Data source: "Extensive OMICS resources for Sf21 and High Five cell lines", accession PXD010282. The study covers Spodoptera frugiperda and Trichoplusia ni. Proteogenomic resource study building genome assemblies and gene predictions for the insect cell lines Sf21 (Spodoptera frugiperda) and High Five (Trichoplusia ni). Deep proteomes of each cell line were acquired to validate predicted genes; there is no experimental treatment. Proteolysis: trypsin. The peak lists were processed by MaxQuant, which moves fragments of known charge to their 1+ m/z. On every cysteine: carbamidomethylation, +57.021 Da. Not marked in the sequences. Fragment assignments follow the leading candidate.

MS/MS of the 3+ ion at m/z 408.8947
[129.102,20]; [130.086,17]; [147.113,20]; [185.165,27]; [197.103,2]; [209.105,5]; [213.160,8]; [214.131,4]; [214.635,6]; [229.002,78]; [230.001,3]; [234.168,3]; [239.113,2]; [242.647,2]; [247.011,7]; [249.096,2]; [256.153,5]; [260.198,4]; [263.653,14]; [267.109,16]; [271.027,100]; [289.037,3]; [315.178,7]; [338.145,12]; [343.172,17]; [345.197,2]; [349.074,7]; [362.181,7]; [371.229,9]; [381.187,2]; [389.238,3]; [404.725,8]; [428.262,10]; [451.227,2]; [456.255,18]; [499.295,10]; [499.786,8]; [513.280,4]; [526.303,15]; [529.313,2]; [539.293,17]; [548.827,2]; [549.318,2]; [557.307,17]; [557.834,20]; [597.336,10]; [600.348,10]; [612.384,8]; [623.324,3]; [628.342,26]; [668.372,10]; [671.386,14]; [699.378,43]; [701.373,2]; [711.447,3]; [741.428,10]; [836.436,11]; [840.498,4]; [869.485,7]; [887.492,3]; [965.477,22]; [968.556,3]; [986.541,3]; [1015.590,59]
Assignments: 129.10 [y1-H2O], 130.09 [y1-NH3], 147.11 [y1], 197.10 [b2-NH3], 214.13 [b2], 260.20 [y2], 263.65 [y4++], 315.18 [a3], 338.15 [int AHE], 343.17 [b3], 371.23 [y3-H2O], 381.19 [int TAAH], 389.24 [y3], 428.26 [a4], 451.23 [int AHEL], 456.26 [b4], 526.30 [y4], 529.31 [a5], 539.29 [b5-H2O], 557.31 [b5], 597.34 [y5], 600.35 [a6], 628.34 [b6], 668.37 [y6], 671.39 [a7], 699.38 [b7], 836.44 [b8], 965.48 [b9]
Best candidate: GRELTAAHELK (0.99)
Mass error: +0.0 ppm
Intensity explained: 45%
Backbone bonds with an ion: 9 of 10